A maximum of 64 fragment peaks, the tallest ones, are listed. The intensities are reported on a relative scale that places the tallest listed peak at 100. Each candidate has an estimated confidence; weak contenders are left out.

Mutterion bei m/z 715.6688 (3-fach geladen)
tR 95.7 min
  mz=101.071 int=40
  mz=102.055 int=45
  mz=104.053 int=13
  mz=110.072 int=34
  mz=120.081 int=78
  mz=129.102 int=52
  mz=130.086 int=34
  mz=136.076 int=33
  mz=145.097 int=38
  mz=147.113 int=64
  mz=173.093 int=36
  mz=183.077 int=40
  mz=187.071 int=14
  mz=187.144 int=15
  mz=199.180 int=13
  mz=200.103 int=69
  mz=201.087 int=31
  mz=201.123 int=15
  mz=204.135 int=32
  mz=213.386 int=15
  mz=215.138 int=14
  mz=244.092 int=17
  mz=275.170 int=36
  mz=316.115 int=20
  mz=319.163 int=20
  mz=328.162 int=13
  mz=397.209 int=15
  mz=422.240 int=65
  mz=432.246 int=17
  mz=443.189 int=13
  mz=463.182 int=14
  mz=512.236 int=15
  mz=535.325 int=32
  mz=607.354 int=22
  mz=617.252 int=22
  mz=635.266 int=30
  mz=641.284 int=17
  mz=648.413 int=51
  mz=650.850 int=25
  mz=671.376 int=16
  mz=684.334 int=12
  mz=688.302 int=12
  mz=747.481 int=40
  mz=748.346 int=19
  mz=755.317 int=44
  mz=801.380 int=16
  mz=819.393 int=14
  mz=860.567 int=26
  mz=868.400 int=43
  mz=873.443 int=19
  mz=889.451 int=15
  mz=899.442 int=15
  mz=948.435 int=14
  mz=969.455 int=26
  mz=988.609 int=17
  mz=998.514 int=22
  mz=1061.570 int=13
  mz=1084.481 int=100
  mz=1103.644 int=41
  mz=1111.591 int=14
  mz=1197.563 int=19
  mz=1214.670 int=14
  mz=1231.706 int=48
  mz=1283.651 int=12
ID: TAFDEAIAELDTLNEDSYK (99%)
Theoretical neutral mass: 2143.9797 Da
Error: +2.3 ppm
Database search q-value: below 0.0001
Neutral mass: 2143.985 Da
Stretches of unproven order: T1-A2, F3-A6, S17-Y18
Fragment ions:
1084.48 y9+
120.08 immonium F
147.11 y1+
129.10 y1-H2O+
102.06 immonium E
755.32 y6+
868.40 y7+
145.10 a2+
173.09 b2+
130.09 y1-NH3+
136.08 immonium Y
635.27 b6+
969.46 y8+
617.25 b6-H2O+
316.12 internal DEA
748.35 b7+
1197.56 y10+
641.28 y5+
801.38 b8-H2O+
397.21 y3+
512.24 y4+
463.18 internal AFDE
819.39 b8+
948.44 b9+

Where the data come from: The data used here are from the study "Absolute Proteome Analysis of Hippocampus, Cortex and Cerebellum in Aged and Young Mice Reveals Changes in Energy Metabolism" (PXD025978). Source species: Mus musculus. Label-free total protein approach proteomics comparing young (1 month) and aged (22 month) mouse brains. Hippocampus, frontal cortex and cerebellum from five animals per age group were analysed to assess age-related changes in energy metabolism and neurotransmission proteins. Sample conditions: strain: C57BL/10J; extract: SDS lysate, MED FASP LysC and trypsin digest. The digest was prepared with trypsin. Acquisition: HCD on Q Exactive HF.